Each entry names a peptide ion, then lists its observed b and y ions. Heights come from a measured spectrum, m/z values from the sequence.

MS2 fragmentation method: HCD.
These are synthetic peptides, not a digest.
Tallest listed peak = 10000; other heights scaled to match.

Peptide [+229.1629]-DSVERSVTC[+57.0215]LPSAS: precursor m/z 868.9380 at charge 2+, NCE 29
688.856/10000 "b10²⁺"; 361.172/8394 "y4"; 780.898/8213 "b12²⁺"; 632.314/7144 "b9²⁺"; 816.417/6606 "b13²⁺"; 345.197/3035 "b1"
737.382/2856 "b11²⁺"; 1376.704/2678 "b10"; 660.340/1071 "b4"; 1392.679/1071 "y13"; 264.119/714 "y3"; 474.256/714 "y5"
552.298/714 "b8²⁺"; 1077.536/714 "y10"; 1263.620/714 "b9"; 432.229/536 "b2"; 531.298/536 "b3"; 1002.542/536 "b7"
177.087/357 "y2"; 501.775/357 "b7²⁺"; 1103.589/357 "b8"; 1206.578/179 "y11"; 1305.647/179 "y12"

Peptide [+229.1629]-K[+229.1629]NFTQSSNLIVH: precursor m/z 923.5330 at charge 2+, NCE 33
683.380/10000 "b8²⁺"; 739.922/8101 "b9²⁺"; 156.077/6499 "y1"; 796.464/3799 "b10²⁺"; 255.145/3701 "y2"; 845.998/1500 "b11²⁺"
626.359/1000 "b7²⁺"; 1365.753/1000 "b8"; 1478.837/900 "b9"; 1591.921/700 "b10"; 368.229/600 "y3"; 582.843/600 "b6²⁺"
587.428/600 "b1"; 1077.646/400 "b5"; 1690.989/400 "b11"; 701.471/300 "b2"; 848.539/300 "b3"; 1164.678/300 "b6"
481.313/200 "y4"; 1251.710/200 "b7"

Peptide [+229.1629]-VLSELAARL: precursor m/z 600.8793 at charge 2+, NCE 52
329.239/10000 "b1"; 658.397/9102 "b4"; 442.323/4800 "b2"; 529.355/4700 "b3"; 430.277/4199 "y4"; 771.481/1899 "b5"
288.203/1600 "y2"; 759.436/1600 "y7"; 543.361/1200 "y5"; 359.240/800 "y3"; 842.518/600 "b6"; 272.184/500 "y5²⁺"
132.102/400 "y1"; 872.520/300 "y8"; 672.404/200 "y6"

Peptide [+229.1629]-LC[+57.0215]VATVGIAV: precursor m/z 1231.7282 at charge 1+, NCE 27
1043.612/10000 "b8"; 873.507/8198 "b6"; 930.528/5498 "b7"; 774.438/5298 "b5"; 1114.649/4800 "b9"; 673.390/3701 "b4"
602.353/2800 "b3"; 503.285/1000 "b2"; 343.254/500 "b1"

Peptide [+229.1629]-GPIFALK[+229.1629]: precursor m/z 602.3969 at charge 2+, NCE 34
376.276/10000 "y1"; 287.192/7700 "b1"; 707.465/7100 "y4"; 560.397/6299 "y3"; 917.602/5801 "y6"; 489.360/5098 "y2"
497.328/4099 "b3"; 715.434/4099 "b5"; 644.397/3999 "b4"; 828.518/3999 "b6"; 459.305/1300 "y6²⁺"; 820.549/1100 "y5"
384.244/800 "b2"

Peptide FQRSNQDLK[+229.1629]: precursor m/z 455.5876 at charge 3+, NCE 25
376.276/10000 "y1"; 489.360/4600 "y2"; 604.387/3301 "y3"; 438.702/2900 "b7²⁺"; 545.314/2200 "y7²⁺"; 876.396/1899 "b7"
609.344/1600 "y8²⁺"; 633.310/1500 "b5"; 381.188/1000 "b6²⁺"; 317.159/900 "b5²⁺"; 432.235/700 "b3"; 245.184/500 "y2²⁺"
276.134/500 "b2"; 761.369/400 "b6"; 366.726/300 "y4²⁺"; 495.244/300 "b8²⁺"; 519.267/300 "b4"

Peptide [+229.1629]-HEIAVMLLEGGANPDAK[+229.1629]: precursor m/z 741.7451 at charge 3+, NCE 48
680.393/10000 "b4"; 340.700/8301 "b4²⁺"; 447.313/7300 "y2"; 496.272/7002 "b2"; 779.461/6499 "b5"; 609.356/4700 "b3"
305.182/3601 "b3²⁺"; 367.229/3401 "b1"; 390.234/3201 "b5²⁺"; 659.393/3101 "y4"; 376.276/2700 "y1"; 910.502/2500 "b6"
562.340/1899 "y3"; 248.639/700 "b2²⁺"; 330.200/500 "y4²⁺"; 455.755/500 "b6²⁺"; 1023.586/400 "b7"; 773.435/300 "y5"
958.516/100 "y8"

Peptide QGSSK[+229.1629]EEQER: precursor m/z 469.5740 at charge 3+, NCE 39
611.317/10000 "y8²⁺"; 175.119/8101 "y1"; 639.828/7900 "y9²⁺"; 432.220/7500 "y3"; 524.285/7402 "y6²⁺"; 690.305/7402 "y5"
561.263/5400 "y4"; 567.801/4199 "y7²⁺"; 304.162/2700 "y2"; 616.801/2200 "b9²⁺"; 186.087/2100 "b2"

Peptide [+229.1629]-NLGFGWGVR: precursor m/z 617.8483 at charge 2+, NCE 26
175.119/10000 "y1"; 1060.578/7402 "b8"; 961.509/5698 "b7"; 778.399/5098 "y7"; 344.213/4500 "b1"; 904.488/3999 "b6"
891.484/3799 "y8"; 457.297/3101 "b2"; 718.409/2700 "b5"; 661.387/2400 "b4"; 514.319/1700 "b3"; 574.310/1100 "y5"
721.378/800 "y6"; 331.209/700 "y3"; 274.187/400 "y2"

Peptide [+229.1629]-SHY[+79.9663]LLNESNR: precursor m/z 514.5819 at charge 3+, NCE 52
454.261/10000 "b2"; 317.202/5200 "b1"; 175.119/3301 "y1"; 227.634/2500 "b2²⁺"; 349.149/1801 "b3²⁺"; 376.194/1300 "y3"
619.279/900 "y5"; 505.237/600 "y4"; 697.291/600 "b3"; 289.162/500 "y2"; 732.363/400 "y6"; 845.448/200 "y7"
405.691/100 "b4²⁺"

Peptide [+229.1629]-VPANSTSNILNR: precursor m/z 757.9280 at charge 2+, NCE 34
329.239/10000 "b1"; 1186.617/8027 "y11"; 175.119/845 "y1"; 593.812/704 "y11²⁺"; 1000.526/423 "b8"; 1018.528/423 "y9"
289.162/282 "y2"; 402.246/282 "y3"; 611.371/282 "b4"; 716.405/282 "y6"; 817.453/282 "y7"; 904.485/282 "y8"
1089.565/282 "y10"; 1113.610/282 "b9"; 497.328/141 "b3"; 515.330/141 "y4"; 698.403/141 "b5"; 799.451/141 "b6"

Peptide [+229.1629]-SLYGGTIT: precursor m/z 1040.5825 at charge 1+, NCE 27
921.524/10000 "b7"; 808.440/7798 "b6"; 593.350/4900 "b3"; 430.286/3101 "b2"; 707.393/2300 "b5"; 650.371/2200 "b4"
317.202/1200 "b1"; 611.304/200 "y6"; 724.388/200 "y7"